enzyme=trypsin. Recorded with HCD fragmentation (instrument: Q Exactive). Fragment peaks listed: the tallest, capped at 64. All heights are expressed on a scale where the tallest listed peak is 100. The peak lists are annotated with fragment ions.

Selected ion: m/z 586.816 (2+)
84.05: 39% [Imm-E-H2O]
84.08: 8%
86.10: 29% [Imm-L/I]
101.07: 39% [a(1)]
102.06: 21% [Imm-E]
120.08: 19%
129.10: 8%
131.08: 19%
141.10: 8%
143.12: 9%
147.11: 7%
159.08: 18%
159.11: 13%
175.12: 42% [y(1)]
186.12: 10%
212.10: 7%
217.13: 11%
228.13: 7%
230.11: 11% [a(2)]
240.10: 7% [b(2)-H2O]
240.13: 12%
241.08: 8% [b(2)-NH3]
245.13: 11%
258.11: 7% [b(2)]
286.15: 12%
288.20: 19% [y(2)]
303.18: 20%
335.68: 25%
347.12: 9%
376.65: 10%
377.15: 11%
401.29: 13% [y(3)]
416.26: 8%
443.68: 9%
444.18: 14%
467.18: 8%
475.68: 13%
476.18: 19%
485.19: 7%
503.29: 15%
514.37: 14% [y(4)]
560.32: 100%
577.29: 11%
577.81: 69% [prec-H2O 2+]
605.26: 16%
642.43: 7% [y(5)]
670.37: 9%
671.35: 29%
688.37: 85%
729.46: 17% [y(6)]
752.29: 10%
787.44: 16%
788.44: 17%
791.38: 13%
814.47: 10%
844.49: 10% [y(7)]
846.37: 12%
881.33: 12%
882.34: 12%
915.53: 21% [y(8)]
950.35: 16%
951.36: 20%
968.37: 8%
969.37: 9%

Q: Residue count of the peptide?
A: The peptide is 10 residues long.

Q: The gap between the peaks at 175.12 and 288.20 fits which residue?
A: Delta = 113.08; match: leucine or isoleucine (L/I) (residue mass 113.08).

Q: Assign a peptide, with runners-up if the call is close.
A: QEADSQLILR
Probability correct: 99%
Apparently also in the isolation window: FPSASDM[+15.9949]ESVQGSIQR/3 at m/z 585.60, with b(2) at 245.13; y(2) at 303.18; y(3) at 416.26; y(4) at 503.29; y(5) at 560.32; b(6) at 605.26; y(6) at 688.37; b(7) at 752.29; y(7) at 787.44; b(8) at 881.33; b(9) at 968.37